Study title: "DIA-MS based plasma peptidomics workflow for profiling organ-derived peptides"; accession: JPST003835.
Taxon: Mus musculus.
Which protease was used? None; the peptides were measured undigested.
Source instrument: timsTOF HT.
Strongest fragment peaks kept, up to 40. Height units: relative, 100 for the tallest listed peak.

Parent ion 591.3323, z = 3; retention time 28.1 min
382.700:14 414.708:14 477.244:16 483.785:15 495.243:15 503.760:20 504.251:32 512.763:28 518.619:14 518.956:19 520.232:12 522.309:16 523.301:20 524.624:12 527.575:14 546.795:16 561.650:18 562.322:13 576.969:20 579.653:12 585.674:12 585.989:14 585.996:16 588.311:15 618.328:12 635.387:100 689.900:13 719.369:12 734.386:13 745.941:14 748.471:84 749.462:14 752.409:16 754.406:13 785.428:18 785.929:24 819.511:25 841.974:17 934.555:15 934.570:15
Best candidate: GSHKITQSNAILRYLA
ID confidence: 70%
Alternative assignments: GSHKITQSNAILRYIA (25%)
Observed mass: 1770.975 Da
Assigned peaks under the best match:
635.387	y(5)
748.471	y(6)
504.251	b(10)-NH3(2+)
512.763	b(10)(2+)
819.511	y(7)
785.929	b(14)(2+) 13C
523.301	b(5)
503.760	b(10)-H2O(2+)
785.428	b(14)(2+)
841.974	b(15)(2+)
752.409	b(7)
477.244	b(9)(2+)
522.309	y(4)
745.941	y(13)(2+)